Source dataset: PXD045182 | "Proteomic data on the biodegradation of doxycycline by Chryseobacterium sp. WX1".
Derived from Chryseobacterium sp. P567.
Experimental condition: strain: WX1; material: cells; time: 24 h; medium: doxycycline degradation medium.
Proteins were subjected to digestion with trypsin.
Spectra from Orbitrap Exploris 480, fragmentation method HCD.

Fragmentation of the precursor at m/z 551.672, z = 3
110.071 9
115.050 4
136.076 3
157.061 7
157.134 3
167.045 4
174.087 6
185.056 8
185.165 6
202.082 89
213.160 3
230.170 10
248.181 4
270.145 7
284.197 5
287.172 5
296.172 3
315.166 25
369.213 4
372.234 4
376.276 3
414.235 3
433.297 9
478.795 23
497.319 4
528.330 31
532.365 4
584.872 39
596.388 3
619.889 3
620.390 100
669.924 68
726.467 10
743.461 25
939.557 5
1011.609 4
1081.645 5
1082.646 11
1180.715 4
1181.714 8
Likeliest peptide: SNIVAIVGRPNVGK[TMT6plex]
Estimated probability: 0.99
Chemical formula: C70[13C]4H130N21[15N]O20
Calculated mass: 1651.9936 Da
Intensity explained: 84%
Bond coverage: 10 of 13
Neutral mass: 1651.994 Da
Order not fixed by the main ion series: S1-N2, G8-R9, P10-N11
Annotation:
  174.09 a2
  185.06 b2-NH3
  185.17 internal IV-CO
  202.08 b2
  213.16 internal IV
  230.17 cleaved tag
  284.20 internal IVA
  287.17 a3
  315.17 b3
  372.23 y5(2+)
  376.28 y1
  414.24 b4
  433.30 y2
  478.80 y7(2+)
  528.33 y8(2+)
  532.37 y3
  584.87 y9(2+)
  620.39 y10(2+)
  669.92 y11(2+)
  726.47 y12(2+)
  743.46 y5
  939.56 y7-NH3